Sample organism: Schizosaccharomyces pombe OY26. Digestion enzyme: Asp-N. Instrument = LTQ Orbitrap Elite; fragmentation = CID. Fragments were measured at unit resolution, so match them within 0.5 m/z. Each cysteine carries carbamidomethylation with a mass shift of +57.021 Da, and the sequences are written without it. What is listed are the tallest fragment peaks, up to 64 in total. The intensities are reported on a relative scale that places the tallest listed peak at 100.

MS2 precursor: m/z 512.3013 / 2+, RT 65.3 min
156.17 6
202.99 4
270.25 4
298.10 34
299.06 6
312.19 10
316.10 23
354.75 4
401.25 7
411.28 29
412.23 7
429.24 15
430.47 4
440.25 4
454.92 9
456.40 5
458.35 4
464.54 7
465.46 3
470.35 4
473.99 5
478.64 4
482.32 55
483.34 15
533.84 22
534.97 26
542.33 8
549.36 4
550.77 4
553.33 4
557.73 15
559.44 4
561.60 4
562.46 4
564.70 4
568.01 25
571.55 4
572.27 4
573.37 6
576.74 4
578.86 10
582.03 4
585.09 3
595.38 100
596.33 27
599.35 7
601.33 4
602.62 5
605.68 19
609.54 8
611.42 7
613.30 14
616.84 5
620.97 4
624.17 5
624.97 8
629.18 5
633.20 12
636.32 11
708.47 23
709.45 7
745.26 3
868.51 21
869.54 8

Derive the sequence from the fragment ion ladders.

Charge 2+ and m/z 512.3013 put the neutral mass of the precursor at 1022.588 Da.

Series: y; read from: C-terminus; start: water plus a proton (19.018):
y1 156.17: +137.15 = H
y2 312.19: +156.02 = R
y4 482.32: +170.13 = maybe A + V, or G + L/I; order not shown
y5 595.38: +113.06 = L/I
y6 708.47: +113.09 = L/I
Last y -> MH+ (whole peptide): 315.13 = maybe E + W; order not shown

b series, read from the N-terminus, beginning at a proton (1.007):
b2 202.99: +201.98 = maybe A + M, or D + S, or T + T; order not shown
b3 316.10: +113.11 = L/I
b4 429.24: +113.14 = L/I
b5 542.33: +113.09 = L/I
b6 613.30: +70.97 = A
b8 868.51: +255.21 = maybe R + V; order not shown
From the last b ion to the whole peptide (MH+, less water): 137.07 = H

Joining the ladders at b 613.30 and y 312.19: 99.11 = V

So far the sequence reads {201.98}LLLAVRH, with masses in place of the unread parts. Mass does not tell L from I, so L stands for either.

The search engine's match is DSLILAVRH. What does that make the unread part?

The gap of 201.98 is DS, calculated 202.059.
Its calculated mass is 1022.587 Da, and the precursor gives 1022.588.

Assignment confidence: 99%
Peak identities: 156.17 -> y1 | 312.19 -> y2 | 482.32 -> y4 | 595.38 -> y5 | 708.47 -> y6 | 354.75 -> y6²⁺ | 454.92 -> y8²⁺ | 202.99 -> b2 | 316.10 -> b3 | 429.24 -> b4 | 542.33 -> b5 | 613.30 -> b6 | 868.51 -> b8 | 401.25 -> a4 | 298.10 -> b3-H2O or y5²⁺ | 411.28 -> y3 or b4-H2O | 483.34 -> y4 isotope | 596.33 -> y5 isotope | 709.45 -> y6 isotope | 869.54 -> b8 isotope